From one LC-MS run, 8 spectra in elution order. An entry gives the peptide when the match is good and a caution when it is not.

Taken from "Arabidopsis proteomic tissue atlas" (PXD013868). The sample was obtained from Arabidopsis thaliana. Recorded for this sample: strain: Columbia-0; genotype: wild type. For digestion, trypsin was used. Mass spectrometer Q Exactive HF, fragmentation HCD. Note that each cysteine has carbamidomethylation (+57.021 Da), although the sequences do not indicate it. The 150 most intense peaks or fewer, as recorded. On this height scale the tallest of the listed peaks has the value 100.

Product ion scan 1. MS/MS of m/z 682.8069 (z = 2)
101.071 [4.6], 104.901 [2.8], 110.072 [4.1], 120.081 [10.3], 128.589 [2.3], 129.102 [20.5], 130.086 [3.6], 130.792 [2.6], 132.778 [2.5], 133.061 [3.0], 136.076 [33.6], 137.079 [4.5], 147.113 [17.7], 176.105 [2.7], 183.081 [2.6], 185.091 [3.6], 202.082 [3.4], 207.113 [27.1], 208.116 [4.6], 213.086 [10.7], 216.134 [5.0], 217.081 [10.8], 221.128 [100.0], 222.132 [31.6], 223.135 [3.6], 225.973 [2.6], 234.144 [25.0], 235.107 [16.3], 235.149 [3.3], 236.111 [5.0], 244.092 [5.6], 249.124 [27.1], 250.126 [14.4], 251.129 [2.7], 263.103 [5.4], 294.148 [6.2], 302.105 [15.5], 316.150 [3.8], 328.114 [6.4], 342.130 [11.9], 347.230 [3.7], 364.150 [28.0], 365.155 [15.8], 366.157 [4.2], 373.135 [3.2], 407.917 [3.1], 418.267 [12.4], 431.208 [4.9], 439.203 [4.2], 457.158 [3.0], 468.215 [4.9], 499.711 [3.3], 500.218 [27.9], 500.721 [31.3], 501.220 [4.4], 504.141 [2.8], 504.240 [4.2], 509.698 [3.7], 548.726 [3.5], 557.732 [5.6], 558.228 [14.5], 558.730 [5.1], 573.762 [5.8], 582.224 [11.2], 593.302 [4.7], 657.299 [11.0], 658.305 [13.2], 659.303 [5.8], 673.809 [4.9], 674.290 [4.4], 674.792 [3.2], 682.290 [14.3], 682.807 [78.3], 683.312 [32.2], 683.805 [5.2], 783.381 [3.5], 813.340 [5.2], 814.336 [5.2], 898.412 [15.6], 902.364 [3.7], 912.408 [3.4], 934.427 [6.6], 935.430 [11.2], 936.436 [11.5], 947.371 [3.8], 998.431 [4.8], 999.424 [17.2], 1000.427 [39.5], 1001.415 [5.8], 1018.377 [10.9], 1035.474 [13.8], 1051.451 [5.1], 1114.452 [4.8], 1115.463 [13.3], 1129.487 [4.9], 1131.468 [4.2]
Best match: SNQHDYSDALSK 99%
Chemical formula: C56H85N17O23
Intensity explained: 33%
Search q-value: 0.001
Assigned peaks: Imm-Q at 101.071, Imm-H at 110.072, y1-18 at 129.102, y1-17 at 130.086, Imm-Y at 136.076, Imm-Y isotope at 137.079, y1 at 147.113, b2 at 202.082, y2-18 at 216.134, y2 at 234.144, y2 isotope at 235.149, y3 at 347.230, y4 at 418.267, b9^2+ at 509.698, b10-17^2+ at 557.732, y10-17^2+ at 573.762, b5 at 582.224, precursor-18^2+ at 673.809, precursor-17^2+ at 674.290, precursor-17^2+ isotope at 674.792, precursor^2+ at 682.807, precursor^2+ isotope at 683.312, y7 at 783.381, y8 at 898.412, b9 at 1018.377, y9 at 1035.474, b10-17 at 1114.452, b10 at 1131.468

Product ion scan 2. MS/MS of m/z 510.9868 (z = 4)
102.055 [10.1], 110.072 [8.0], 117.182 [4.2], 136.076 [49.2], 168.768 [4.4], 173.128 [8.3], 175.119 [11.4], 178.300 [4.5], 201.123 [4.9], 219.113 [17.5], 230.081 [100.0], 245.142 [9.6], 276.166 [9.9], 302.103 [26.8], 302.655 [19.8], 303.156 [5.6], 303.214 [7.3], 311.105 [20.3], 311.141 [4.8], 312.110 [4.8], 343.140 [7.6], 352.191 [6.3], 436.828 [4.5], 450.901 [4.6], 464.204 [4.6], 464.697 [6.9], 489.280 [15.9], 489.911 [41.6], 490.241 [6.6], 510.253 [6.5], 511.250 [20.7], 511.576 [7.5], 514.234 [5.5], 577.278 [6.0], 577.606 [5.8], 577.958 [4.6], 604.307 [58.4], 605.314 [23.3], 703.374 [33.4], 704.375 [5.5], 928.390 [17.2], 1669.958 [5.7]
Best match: YM[+15.9949]PGKEEEEEVVN[+0.9840]GEKR picked at isotope +1 55%
Assigned peaks: Imm-E at 102.055, Imm-Y at 136.076, y1 at 175.119, y4^2+ at 245.142, y5^2+ at 302.655, y5^2+ isotope at 303.156, y2 at 303.214, b2 at 311.105, b2 isotope at 312.110, y6^2+ at 352.191, y4 at 489.280, y15^3+ at 577.278, y5 at 604.307, y5 isotope at 605.314, y6 at 703.374, y6 isotope at 704.375

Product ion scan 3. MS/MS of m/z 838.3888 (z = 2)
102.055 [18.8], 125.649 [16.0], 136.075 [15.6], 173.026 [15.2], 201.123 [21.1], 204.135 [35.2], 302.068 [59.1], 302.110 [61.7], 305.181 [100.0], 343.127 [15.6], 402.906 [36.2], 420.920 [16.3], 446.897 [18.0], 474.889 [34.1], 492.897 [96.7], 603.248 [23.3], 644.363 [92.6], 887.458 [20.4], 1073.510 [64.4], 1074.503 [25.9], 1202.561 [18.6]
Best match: ISEGSEGEDQPQ[+0.9840]ITGK 85%
Chemical formula: C68H110N18O31
Intensity explained: 49%
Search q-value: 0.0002
Assigned peaks: Imm-E at 102.055, b2 at 201.123, y2 at 204.135, y3 at 305.181, y6 at 644.363, y8 at 887.458, y10 at 1073.510, y10 isotope at 1074.503, y11 at 1202.561

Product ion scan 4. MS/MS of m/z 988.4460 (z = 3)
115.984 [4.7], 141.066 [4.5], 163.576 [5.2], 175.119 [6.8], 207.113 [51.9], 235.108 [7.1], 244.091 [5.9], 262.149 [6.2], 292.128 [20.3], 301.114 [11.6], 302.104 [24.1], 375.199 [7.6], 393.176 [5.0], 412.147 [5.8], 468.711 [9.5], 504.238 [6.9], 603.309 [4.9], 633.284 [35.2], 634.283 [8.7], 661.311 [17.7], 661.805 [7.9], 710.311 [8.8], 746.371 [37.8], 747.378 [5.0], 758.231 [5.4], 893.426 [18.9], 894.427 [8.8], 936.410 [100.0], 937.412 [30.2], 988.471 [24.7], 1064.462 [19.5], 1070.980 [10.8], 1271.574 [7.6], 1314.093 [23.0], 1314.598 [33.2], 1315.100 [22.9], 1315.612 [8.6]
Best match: SFGESESVSSLSEKDSEIQPESTMESR picked at isotope +1 90%
Chemical formula: C120H192N32O53S
Intensity explained: 43%
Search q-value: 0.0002
Assigned peaks: y1 at 175.119, a2 at 207.113, b2 at 235.108, y2 at 262.149, b3 at 292.128, y8^2+ at 468.711, y6 at 710.311, y8 at 936.410, y8 isotope at 937.412, y9 at 1064.462, y23^2+ at 1271.574

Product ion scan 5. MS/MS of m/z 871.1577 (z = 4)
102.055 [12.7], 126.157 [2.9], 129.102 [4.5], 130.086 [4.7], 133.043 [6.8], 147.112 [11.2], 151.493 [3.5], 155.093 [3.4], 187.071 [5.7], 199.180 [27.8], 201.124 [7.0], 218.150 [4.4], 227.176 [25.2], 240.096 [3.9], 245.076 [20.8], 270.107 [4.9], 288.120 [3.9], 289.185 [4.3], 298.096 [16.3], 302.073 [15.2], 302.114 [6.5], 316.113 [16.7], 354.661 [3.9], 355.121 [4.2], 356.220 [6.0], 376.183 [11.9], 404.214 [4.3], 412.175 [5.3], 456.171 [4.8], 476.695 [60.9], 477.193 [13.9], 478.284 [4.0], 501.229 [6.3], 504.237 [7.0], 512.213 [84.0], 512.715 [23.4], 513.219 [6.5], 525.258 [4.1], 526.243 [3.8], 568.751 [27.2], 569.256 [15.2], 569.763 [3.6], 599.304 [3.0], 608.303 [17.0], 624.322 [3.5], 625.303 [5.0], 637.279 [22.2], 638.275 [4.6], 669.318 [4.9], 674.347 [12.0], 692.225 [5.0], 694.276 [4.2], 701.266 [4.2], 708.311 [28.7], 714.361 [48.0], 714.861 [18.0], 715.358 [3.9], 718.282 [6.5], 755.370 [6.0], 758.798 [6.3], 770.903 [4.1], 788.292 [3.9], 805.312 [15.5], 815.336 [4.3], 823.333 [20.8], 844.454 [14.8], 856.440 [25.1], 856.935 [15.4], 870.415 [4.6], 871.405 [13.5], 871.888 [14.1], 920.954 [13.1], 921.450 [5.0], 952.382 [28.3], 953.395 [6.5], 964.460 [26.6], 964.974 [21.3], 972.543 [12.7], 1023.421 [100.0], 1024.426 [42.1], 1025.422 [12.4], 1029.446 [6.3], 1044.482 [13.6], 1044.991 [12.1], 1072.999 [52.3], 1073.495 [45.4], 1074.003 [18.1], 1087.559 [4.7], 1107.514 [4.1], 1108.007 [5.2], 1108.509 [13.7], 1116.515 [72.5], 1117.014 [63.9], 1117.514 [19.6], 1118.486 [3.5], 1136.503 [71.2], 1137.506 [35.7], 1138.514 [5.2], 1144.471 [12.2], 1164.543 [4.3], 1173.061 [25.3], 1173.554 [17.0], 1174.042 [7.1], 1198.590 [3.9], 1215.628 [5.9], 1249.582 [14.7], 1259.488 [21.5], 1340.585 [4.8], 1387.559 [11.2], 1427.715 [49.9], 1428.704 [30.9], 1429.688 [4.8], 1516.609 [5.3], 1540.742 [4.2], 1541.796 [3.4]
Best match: HCPEIADEALLSGCSEGNIPDQDKGLGLQNDK picked at isotope +1 99%
Chemical formula: C143H230N42O55S2
Intensity explained: 81%
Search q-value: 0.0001
Assigned peaks: Imm-E at 102.055, y1-18 at 129.102, y1-17 at 130.086, Imm-C(cam) at 133.043, y1 at 147.112, internal AD at 187.071, internal LL-28 at 199.180, internal LS at 201.124, internal LL at 227.176, internal DE at 245.076, a2 at 270.107, b2 at 298.096, internal ADE at 316.113, b6^2+ at 354.661, y3 at 376.183, b7^2+ at 412.175, internal PDQD at 456.171, b8^2+ at 476.695, b8^2+ isotope at 477.193, y4 at 504.237, b9^2+ at 512.213, b9^2+ isotope at 512.715, b9^2+ 2nd isotope at 513.219, b10^2+ at 568.751, b10^2+ isotope at 569.256, b11^2+ at 625.303, b5 at 637.279, y6 at 674.347, b6 at 708.311, y13^2+ at 714.361, y13^2+ isotope at 714.861, y13^2+ 2nd isotope at 715.358, y14^2+ at 770.903, b7 at 823.333, y8 at 844.454, y16^2+ at 856.440, y16^2+ isotope at 856.935, y17^2+ at 920.954, y17^2+ isotope at 921.450, b8 at 952.382, y18^2+ at 964.460, y9 at 972.543, b9 at 1023.421, b9 isotope at 1024.426, b9 2nd isotope at 1025.422, y19^2+ at 1044.482, y19^2+ isotope at 1044.991, y20^2+ at 1072.999, y20^2+ isotope at 1073.495, y20^2+ 2nd isotope at 1074.003, y10 at 1087.559, y21-18^2+ at 1107.514, y21-18^2+ isotope at 1108.007, a10 at 1108.509, y21^2+ at 1116.515, y21^2+ isotope at 1117.014, y21^2+ 2nd isotope at 1117.514, b10-18 at 1118.486, b10 at 1136.503, b10 isotope at 1137.506, b10 2nd isotope at 1138.514, y22-17^2+ at 1164.543, y22^2+ at 1173.061, y22^2+ isotope at 1173.554, y11-17 at 1198.590, y11 at 1215.628, b11 at 1249.582, y13 at 1427.715

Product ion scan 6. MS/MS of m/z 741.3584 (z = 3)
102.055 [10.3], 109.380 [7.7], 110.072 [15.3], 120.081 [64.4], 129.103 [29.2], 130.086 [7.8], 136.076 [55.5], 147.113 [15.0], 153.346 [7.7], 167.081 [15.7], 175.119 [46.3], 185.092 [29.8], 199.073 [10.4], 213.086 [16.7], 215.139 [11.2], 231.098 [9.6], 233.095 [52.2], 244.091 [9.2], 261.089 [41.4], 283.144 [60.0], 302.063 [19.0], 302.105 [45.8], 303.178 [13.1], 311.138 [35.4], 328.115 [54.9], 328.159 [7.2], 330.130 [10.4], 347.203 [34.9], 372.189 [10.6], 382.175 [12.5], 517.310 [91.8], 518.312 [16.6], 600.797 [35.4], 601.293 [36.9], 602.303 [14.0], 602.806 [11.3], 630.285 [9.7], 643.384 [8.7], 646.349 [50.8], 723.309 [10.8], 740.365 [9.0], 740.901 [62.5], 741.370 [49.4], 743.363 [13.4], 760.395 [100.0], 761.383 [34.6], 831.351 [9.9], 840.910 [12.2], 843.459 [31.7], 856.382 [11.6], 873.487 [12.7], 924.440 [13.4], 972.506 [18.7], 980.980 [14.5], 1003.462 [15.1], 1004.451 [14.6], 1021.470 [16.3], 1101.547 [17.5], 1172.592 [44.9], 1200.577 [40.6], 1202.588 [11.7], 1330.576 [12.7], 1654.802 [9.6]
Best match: EMIENKEFPDDLNEGLTAR picked at isotope +1 99%
Chemical formula: C94H149N25O35S
Intensity explained: 54%
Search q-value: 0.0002
Assigned peaks: a1 at 102.055, Imm-F at 120.081, y1 at 175.119, internal PD-28 at 185.092, internal PD at 213.086, internal LT at 215.139, a2 at 233.095, internal EN at 244.091, b2 at 261.089, internal PDD at 328.115, y3 at 347.203, y7-17^2+ at 372.189, y5 at 517.310, y5 isotope at 518.312, y11^2+ at 600.797, y11^2+ isotope at 601.293, y6 at 646.349, y7-17 at 743.363, y7 at 760.395, b7-18 at 856.382, y8 at 873.487, y16^2+ at 924.440, y17^2+ at 980.980, b8-18 at 1003.462, b8-17 at 1004.451, b8 at 1021.470, y11 at 1200.577, b11-18 at 1330.576

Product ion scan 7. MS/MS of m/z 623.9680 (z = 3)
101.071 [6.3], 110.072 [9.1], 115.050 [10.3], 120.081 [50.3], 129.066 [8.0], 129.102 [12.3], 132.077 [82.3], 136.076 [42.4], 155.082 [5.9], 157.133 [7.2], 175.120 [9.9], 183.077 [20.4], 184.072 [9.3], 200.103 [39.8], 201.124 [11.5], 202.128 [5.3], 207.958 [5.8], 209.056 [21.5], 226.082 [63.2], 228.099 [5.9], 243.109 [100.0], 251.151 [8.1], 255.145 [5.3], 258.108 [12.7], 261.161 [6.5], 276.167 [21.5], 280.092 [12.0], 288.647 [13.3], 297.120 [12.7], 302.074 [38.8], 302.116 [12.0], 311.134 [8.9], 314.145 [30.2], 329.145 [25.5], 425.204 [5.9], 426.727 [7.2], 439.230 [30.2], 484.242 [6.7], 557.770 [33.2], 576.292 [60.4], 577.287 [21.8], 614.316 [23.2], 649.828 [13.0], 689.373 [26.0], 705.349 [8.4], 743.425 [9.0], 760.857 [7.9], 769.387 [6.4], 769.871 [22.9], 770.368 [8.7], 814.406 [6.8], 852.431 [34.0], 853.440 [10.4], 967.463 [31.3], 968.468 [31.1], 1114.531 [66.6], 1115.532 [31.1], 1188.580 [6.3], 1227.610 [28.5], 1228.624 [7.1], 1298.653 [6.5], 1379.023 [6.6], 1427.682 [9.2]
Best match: NQAQEALFDYLHYTR picked at isotope +1 98%
Chemical formula: C84H121N23O26
Intensity explained: 74%
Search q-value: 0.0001
Assigned peaks: Imm-Q at 101.071, Imm-H at 110.072, Imm-F at 120.081, Imm-Y at 136.076, y1 at 175.120, internal QA at 200.103, b2-17 at 226.082, b2 at 243.109, internal LH at 251.151, internal QE at 258.108, internal LF at 261.161, y2 at 276.167, y4^2+ at 288.647, b3-17 at 297.120, internal AQE-18 at 311.134, b3 at 314.145, internal AQE at 329.145, y6^2+ at 426.727, y3 at 439.230, y7^2+ at 484.242, y8^2+ at 557.770, y4 at 576.292, y9^2+ at 614.316, y10^2+ at 649.828, y5 at 689.373, y11-18^2+ at 705.349, y12-18^2+ at 769.387, y12-17^2+ at 769.871, y12-17^2+ isotope at 770.368, y6 at 852.431, y6 isotope at 853.440, y7 at 967.463, y7 isotope at 968.468, y8 at 1114.531, y8 isotope at 1115.532, y9 at 1227.610, y9 isotope at 1228.624, y10 at 1298.653, y11 at 1427.682

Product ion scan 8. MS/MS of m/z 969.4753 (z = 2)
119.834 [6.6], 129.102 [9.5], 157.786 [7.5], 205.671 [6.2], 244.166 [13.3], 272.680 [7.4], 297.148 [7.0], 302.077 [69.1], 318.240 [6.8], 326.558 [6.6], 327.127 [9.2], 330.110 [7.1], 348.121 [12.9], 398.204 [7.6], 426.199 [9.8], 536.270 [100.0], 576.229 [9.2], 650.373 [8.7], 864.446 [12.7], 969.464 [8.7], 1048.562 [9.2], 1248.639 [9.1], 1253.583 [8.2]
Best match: DMTVEIEAALSQIPYEK picked at isotope +1 90%
Chemical formula: C85H137N19O30S
Intensity explained: 48%
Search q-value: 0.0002
Assigned peaks: y1-18 at 129.102, b3-18 at 330.110, b3 at 348.121, y4 at 536.270, b5 at 576.229, y7 at 864.446, y9 at 1048.562, y11 at 1248.639